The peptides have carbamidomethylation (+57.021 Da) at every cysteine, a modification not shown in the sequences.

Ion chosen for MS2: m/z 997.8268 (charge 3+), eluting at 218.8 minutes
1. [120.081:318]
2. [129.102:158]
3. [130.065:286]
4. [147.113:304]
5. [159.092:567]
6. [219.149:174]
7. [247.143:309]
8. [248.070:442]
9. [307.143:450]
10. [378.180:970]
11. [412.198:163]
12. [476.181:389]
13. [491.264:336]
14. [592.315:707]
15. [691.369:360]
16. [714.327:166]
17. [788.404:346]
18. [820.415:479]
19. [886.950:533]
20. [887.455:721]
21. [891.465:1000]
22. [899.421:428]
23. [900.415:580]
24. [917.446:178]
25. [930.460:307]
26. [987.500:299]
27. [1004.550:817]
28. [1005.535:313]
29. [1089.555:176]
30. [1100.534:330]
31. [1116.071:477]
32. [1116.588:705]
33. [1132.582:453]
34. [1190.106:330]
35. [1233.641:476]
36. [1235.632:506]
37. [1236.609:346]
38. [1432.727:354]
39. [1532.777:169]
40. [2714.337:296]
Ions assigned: y1 +K (147.113), y2 +C (307.143), y3 +A (378.180), y4 +I (491.264), y5 +T (592.315), y6 +V (691.369), y7 +E (820.415), y8 +A (891.465), y9 +L (1004.550), y10 +Q (1132.582), y11 +T (1233.641), y13 +AQ (1432.727), y16++ +PGW (886.950), y17++ +S (930.460), b2 +SC (248.070), b4 +LD (476.181), b8 (917.446), y1-H2O (129.102), y9-NH3 (987.500), b8-H2O (899.421), b8-NH3 (900.415), int PGWA (412.198), W immonium (159.092), y16++ isotope (887.455)
Peptide matches: {"SCLDLNTISQSPGWAQTQLAEVTIACK": "99%"}
Molecular formula: C127H207N35O44S2; Mass error: +3.6 ppm; Bonds covered: 17 of 26; Taxon: Homo sapiens; Neutral mass: 2990.459 Da

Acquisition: The sample originates from Homo sapiens. The sample: material: cell line; strain: OVCA433. The protease here was trypsin. Peptides were fragmented with HCD.